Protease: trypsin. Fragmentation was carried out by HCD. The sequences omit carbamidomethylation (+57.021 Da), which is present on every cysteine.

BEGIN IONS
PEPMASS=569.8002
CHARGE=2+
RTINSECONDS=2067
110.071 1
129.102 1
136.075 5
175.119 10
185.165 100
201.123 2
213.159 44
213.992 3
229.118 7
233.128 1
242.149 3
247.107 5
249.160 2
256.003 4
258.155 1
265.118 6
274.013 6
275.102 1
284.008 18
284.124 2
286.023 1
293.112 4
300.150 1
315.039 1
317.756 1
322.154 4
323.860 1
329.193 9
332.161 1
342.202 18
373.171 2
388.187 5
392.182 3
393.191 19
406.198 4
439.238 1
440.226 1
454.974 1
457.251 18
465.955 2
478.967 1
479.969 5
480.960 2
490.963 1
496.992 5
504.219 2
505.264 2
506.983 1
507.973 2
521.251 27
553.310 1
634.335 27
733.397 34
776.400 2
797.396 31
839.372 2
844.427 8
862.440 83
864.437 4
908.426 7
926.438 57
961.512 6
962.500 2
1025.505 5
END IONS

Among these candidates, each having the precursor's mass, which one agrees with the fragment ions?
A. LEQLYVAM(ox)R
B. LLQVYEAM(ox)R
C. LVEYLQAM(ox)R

Best fit: C
Looking at matched b and y ions, we get 4 for A, 4 for B and 11 for C.

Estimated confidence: very strong
Fragment ions:
- y1, 175.119
- y2, 322.154
- y3, 393.191
- y4, 521.251
- y5, 634.335
- y6, 797.396
- y7, 926.438
- y8, 1025.505
- b2, 213.159
- b3, 342.202
- b4, 505.264
- y2-CH4SO, 258.155
- y3-CH4SO, 329.193
- y4-CH4SO, 457.251
- y4-NH3, 504.219
- y6-CH4SO, 733.397
- y7-CH4SO, 862.440
- y7-H2O, 908.426
- y8-CH4SO, 961.512
- a2, 185.165
- VE-CO internal, 201.123
- VE internal, 229.118
- LQ internal, 242.149
- EY-CO internal, 265.118
- EY-H2O internal, 275.102
- EY internal, 293.112
- EYL-H2O internal, 388.187
- VEY internal, 392.182
- EYL internal, 406.198
- immonium Y, 136.075